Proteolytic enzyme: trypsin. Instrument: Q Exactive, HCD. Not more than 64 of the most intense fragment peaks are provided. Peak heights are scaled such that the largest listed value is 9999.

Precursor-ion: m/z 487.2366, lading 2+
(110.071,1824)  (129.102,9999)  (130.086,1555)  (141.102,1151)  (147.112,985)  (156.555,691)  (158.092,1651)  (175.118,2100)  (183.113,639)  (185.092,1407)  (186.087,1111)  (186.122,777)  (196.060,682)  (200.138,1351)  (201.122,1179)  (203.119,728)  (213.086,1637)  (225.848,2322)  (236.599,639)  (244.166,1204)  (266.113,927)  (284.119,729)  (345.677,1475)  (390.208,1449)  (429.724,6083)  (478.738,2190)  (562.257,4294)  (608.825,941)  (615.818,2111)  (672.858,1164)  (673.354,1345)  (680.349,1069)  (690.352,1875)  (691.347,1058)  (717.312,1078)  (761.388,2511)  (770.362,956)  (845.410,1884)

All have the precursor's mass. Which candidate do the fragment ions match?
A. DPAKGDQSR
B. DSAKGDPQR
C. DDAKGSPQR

Option A: DPAKGDQSR.

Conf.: secure
Marked peaks: 158.092 -> y1-NH3, 175.118 -> y1, 185.092 -> a2, 213.086 -> b2, 266.113 -> b3-H2O, 345.677 -> y6(2+), 390.208 -> y3, 429.724 -> y8(2+), 562.257 -> y5, 690.352 -> y6, 761.388 -> y7